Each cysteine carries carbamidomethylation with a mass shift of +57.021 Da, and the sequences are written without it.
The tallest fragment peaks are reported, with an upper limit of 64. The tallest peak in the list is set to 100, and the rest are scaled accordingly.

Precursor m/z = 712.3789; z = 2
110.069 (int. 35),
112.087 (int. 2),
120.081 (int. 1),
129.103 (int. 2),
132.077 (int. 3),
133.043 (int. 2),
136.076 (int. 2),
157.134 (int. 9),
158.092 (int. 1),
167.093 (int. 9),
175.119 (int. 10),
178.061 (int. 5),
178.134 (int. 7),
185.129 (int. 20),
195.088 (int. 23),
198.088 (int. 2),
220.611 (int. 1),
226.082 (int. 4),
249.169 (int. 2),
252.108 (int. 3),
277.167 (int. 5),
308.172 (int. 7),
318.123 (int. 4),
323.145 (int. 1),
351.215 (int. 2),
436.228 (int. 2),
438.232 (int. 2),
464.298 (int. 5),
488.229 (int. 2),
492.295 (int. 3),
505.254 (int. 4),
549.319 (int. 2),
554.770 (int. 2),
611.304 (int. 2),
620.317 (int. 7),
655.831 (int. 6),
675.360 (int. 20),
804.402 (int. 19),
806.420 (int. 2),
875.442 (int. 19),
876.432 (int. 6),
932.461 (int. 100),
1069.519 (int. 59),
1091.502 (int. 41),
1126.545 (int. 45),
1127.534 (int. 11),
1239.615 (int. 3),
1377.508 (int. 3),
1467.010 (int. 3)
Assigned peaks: 110.069 is imm. H, 112.087 is imm. R-NH3, 133.043 is imm. C(cam), 157.134 is a2+, 158.092 is y1-NH3+, 167.093 is int. GH-CO, 175.119 is y1+, 185.129 is b2+, 195.088 is int. GH, 252.108 is int. GHG, 308.172 is int. IGH, 318.123 is y2-NH3+, 323.145 is int. GHGA, 438.232 is y8++, 464.298 is a5+, 488.229 is y4-NH3+, 492.295 is b5+, 505.254 is y4+, 549.319 is b6+, 554.770 is y11-H2O++, 611.304 is y12-H2O++, 620.317 is y12++, 655.831 is y13++, 675.360 is y6+, 804.402 is y7+, 806.420 is b9+, 875.442 is y8+, 932.461 is y9+, 1069.519 is y10+, 1126.545 is y11+, 1239.615 is y12+
Proposed peptides: {"IAIGHGAEGIGLCR": "confident, 99%"}
Intensity explained: 81%
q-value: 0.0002
Protein match: Pyruvate, phosphate dikinase (ppdK, S6A7V9)
Residues: 565-578

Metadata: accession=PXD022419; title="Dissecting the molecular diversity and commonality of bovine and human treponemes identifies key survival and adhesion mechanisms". Experimental condition: organism: Treponema pedis; material: cell pellet. Digestion enzyme: trypsin. Instrument used: Q Exactive.